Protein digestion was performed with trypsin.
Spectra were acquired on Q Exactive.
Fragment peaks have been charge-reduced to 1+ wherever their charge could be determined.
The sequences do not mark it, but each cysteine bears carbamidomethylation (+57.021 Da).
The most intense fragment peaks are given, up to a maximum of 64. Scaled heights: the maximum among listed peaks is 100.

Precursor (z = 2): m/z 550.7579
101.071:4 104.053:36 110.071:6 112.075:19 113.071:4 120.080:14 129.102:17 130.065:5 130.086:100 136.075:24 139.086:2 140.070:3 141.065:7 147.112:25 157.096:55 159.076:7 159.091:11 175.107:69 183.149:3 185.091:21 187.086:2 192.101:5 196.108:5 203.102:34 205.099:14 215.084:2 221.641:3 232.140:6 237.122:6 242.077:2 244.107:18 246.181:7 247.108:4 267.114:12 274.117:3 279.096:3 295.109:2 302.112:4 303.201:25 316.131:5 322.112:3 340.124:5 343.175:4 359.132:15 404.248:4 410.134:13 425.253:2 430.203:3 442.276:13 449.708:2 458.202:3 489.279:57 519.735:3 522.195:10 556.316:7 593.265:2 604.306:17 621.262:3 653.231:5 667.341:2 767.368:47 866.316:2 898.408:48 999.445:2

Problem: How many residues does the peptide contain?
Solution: It contains 9 residues.

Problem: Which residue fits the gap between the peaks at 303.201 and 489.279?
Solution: The interval measures 186.078 and matches tryptophan (W), residue mass 186.079.

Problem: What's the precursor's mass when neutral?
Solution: 1099.501 Da; that is (m/z − 1.00728) times 2.

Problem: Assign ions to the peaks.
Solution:
  130.09 y1-NH3
  175.11 a2
  489.28 y4
  157.10 GV internal
  898.41 y7
  767.37 y6
  104.05 imm(M)
  203.10 b2
  303.20 y3
  147.11 y1
  136.08 imm(Y)
  185.09 b2-H2O
  244.11 WG internal
  604.31 y5
  129.10 y1-H2O
  359.13 DWG internal
  410.13 MYD internal
  267.11 MY-CO internal
  159.09 imm(W)
  522.20 YDWG internal
  246.18 y2
  316.13 b3-H2O
  302.11 DW internal
  343.18 WGV internal
  274.12 DW-CO internal
  458.20 DWGV internal
  279.10 YD internal
  295.11 MY internal
  449.71 y7++

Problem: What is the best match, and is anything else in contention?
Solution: TTMYDWGVK
Assignment confidence: secure, 99%
Close rivals: none close

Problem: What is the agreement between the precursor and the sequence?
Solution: The m/z should be 550.7577 in theory, so the error is +0.4 ppm.

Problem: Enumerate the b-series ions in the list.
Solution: b2.